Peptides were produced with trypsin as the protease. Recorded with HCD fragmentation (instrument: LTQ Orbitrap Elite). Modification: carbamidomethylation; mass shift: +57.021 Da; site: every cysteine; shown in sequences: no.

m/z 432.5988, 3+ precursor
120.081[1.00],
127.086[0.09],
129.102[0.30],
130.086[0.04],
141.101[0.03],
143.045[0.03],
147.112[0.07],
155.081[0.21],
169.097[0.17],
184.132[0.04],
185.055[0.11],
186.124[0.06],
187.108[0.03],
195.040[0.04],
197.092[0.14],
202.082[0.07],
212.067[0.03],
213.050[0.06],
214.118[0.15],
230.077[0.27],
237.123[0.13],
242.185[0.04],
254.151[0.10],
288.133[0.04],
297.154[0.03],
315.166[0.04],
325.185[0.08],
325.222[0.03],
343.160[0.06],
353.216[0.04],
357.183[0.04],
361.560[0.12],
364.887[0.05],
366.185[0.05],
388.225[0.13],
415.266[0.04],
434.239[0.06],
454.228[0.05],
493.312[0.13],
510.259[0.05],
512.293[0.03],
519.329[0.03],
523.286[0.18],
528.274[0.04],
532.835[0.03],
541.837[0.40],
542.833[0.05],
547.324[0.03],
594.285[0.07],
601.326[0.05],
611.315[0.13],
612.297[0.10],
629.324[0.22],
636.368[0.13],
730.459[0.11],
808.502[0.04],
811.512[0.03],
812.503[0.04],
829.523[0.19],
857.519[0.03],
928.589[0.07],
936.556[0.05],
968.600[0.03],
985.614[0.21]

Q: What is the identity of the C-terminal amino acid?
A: Lysine, symbol K.

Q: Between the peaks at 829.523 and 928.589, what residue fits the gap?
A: Here the gap is 99.066, a match for valine (V) with its residue mass of 99.068.

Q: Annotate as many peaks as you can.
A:
129.102 y1-H2O
130.086 y1-NH3
147.112 y1
186.124 a2
197.092 b2-NH3
214.118 b2
254.151 internal PGV
353.216 internal PGVV
361.560 y10³⁺
415.266 y7²⁺
493.312 y9²⁺
532.835 y10-H2O²⁺
541.837 y10²⁺
730.459 y6
811.512 y7-H2O
812.503 y7-NH3
829.523 y7
928.589 y8
985.614 y9

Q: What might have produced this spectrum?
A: VNPGVVVRISQK
Probability correct: 99%